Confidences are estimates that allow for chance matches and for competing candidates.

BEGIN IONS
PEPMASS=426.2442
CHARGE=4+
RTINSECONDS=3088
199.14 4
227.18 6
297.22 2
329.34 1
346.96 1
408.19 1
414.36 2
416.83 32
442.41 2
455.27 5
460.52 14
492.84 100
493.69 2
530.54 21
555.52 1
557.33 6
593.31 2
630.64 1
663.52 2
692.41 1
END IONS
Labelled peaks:
m/z 593.31: y5+
m/z 460.52: y8++ +VKV
m/z 416.83: y11+++ +GRD
m/z 492.84: y13+++ +LD
m/z 530.54: y14+++ +L
m/z 227.18: b2+ +IL
m/z 455.27: b4+ +LD
m/z 199.14: a2+
Candidates:
1. ILLDGRDVKVPGYEK, probability 90%
Theoretical neutral mass: 1700.9461 Da; Share of listed intensity explained: 90%; Bonds covered: 5 of 14; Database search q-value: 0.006; Measured neutral mass: 1700.948 Da; Residues the ladder does not order: L3-D4, G5-D7, V8-V10, P11-K15

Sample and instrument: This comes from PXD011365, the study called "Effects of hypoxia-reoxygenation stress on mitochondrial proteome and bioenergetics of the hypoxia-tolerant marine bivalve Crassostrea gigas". Sampled organism(s): Magallana gigas. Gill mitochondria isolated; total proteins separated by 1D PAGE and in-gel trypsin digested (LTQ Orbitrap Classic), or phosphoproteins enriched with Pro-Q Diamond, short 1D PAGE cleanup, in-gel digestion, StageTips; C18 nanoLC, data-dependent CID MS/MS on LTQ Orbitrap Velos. Experimental condition: material: gill mitochondria. Protease for the digest: trypsin. The fragments were produced by CID. Fragment tolerance: 0.5 m/z.